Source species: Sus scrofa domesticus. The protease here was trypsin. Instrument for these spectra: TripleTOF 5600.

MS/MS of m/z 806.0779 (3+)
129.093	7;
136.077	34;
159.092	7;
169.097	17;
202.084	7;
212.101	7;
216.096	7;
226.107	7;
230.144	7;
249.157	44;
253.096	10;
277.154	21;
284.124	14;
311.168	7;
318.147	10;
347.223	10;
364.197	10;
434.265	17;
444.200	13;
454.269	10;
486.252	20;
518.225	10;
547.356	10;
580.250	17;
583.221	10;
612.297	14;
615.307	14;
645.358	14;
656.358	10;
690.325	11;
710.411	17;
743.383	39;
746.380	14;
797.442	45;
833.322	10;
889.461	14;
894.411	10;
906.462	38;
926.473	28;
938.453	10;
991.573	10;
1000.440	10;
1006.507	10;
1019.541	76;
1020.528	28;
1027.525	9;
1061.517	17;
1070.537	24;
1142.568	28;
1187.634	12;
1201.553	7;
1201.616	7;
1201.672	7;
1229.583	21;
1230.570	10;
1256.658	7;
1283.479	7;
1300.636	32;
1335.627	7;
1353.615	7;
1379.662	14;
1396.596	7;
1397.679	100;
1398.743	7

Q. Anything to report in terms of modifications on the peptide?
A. None to report.

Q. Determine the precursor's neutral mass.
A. Subtract 1.00728 from the m/z and multiply the result by 3: 2415.212 Da.

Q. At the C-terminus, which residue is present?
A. K = lysine.

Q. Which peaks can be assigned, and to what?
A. y3+ +SLK = 347.223, y4+ +S = 434.265, y5+ +L = 547.356, y6+ +Y = 710.411, y7+ +S = 797.442, y8+ +E = 926.473, y9+ +T = 1027.525, y10+ +D = 1142.568, y11+ +S = 1229.583, y11++ = 615.307, y12+ +A = 1300.636, y13+ +P = 1397.679, y20++ = 1070.537, b2+ +YL = 277.154, b8+ = 906.462, b9+ +I = 1019.541, b11+ +PA = 1187.634, y13-H2O+ = 1379.662, y13-H2O++ = 690.325, y20-H2O++ = 1061.517, b12-H2O+ = 1256.658, a2+ = 249.157, int PA = 169.097, imm(Y) = 136.077

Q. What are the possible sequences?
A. YLSGLDKEIPASDTESYLSSLK
Confidence: very high
Runners-up: nothing close

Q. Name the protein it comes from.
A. Ropporin-1-like protein (ROPN1L, A0A8D1L321), residues 174 to 195.

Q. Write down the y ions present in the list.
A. y3, y4, y5, y6, y7, y8, y9, y10, y11, y12, y13 and y20.

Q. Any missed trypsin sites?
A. The missed-cleavage count is 1, with no cut after K7.

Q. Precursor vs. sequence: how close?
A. The theoretical m/z is 806.0758, which gives an error of +2.6 ppm.